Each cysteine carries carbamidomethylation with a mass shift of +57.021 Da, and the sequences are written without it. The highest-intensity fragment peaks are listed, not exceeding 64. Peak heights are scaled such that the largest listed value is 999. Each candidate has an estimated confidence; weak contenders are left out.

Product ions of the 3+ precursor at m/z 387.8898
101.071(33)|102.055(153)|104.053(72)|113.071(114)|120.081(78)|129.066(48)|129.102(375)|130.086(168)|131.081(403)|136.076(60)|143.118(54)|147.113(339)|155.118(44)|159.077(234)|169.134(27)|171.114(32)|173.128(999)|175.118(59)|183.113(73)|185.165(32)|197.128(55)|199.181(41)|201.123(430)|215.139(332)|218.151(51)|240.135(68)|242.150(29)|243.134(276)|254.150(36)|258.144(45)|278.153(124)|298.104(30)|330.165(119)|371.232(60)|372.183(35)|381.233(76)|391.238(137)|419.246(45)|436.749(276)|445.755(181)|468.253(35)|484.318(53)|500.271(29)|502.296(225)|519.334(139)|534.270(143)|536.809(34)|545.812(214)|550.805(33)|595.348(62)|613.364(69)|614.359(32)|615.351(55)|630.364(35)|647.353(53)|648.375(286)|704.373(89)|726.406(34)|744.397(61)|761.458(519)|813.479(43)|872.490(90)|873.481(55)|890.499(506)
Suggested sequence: ASLEIEKLMK (confidence 0.75); or ASLELEKLMK (confidence 0.25)
Leucine and isoleucine cannot be told apart here.
Explained peaks for the first candidate: immonium E = 102.055; immonium M = 104.053; y1-H2O = 129.102; y1-NH3 = 130.086; a2 = 131.081; y1 = 147.113; b2 = 159.077; int SL-CO = 173.128; int SL-H2O = 183.113; int SL = 201.123; int LE-CO = 215.139; int EK-H2O = 240.135; int LE = 243.134; b3-H2O = 254.150; int EK = 258.144; y2 = 278.153; int SLE = 330.165; y6^2 = 381.233; y3 = 391.238; y7-H2O^2 = 436.749; y7^2 = 445.755; int EIEK = 500.271; y8^2 = 502.296; y4 = 519.334; y9-H2O^2 = 536.809; y9^2 = 545.812; y5-H2O = 630.364; y5 = 648.375; y6 = 761.458; y7-H2O = 872.490; y7-NH3 = 873.481; y7 = 890.499
Probably co-isolated: AGLDMLR (2+), giving b2 = 129.066; y1 = 175.118; b3 = 242.150; y3 = 419.246; y4 = 534.270; y5 = 647.353; y6 = 704.373

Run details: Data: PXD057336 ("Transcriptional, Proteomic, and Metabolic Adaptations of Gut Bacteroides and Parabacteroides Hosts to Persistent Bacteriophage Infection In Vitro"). Proteins were digested with trypsin. The measurements used Orbitrap Exploris 480 as the mass spectrometer and HCD for fragmentation.